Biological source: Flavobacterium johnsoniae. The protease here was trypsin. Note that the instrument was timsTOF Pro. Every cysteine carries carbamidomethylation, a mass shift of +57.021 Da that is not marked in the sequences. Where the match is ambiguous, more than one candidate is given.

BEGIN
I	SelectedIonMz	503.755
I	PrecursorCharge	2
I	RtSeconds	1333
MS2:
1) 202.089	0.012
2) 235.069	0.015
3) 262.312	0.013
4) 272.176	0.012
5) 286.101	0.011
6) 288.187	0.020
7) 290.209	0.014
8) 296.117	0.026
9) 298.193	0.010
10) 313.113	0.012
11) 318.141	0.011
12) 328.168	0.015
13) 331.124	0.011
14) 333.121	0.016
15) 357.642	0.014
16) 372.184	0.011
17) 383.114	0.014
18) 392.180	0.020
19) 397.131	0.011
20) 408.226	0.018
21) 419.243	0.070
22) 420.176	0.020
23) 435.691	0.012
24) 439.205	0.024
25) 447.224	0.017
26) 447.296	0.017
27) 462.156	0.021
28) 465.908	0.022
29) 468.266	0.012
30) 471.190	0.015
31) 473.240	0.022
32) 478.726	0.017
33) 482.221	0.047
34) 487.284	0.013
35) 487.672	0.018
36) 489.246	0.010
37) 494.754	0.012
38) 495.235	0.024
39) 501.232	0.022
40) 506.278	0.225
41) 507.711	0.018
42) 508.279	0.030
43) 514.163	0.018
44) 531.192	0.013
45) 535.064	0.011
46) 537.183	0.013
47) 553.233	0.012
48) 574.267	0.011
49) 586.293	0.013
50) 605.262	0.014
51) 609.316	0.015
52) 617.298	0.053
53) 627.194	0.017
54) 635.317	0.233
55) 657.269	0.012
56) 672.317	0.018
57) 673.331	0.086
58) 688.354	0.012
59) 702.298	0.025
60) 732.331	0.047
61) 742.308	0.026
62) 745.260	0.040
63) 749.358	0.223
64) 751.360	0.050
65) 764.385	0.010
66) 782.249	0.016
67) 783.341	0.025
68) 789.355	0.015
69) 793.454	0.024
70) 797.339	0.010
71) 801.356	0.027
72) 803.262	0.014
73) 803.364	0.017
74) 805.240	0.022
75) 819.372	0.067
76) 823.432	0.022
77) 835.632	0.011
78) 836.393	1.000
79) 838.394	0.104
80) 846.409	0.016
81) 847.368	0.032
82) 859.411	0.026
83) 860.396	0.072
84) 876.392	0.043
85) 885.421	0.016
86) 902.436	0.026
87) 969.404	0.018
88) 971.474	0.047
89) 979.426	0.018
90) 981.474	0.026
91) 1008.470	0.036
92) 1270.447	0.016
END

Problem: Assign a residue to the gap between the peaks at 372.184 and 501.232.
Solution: The separation is 129.048, consistent with glutamate (E) at residue mass 129.043.

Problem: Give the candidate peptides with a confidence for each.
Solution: GISNESMLR, probability 99%

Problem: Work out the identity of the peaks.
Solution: 313.113 internal SNE-H2O, 331.124 internal SNE, 372.184 b4, 419.243 y3, 489.246 y4-NH3, 494.754 precursor-H2O++, 495.235 precursor-NH3++, 501.232 b5, 506.278 y4, 617.298 y5-H2O, 635.317 y5, 732.331 y6-NH3, 749.358 y6, 819.372 y7-NH3, 836.393 y7

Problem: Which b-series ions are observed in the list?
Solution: b4 and b5.

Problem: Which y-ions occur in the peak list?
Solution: y3, y4, y5, y6 and y7.

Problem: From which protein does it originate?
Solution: Alpha-2-macroglobulin domain protein (SAMN05444388_101405, A0A1M5GGP9), residues 1589 to 1597; number of other genes with the same peptide: 1.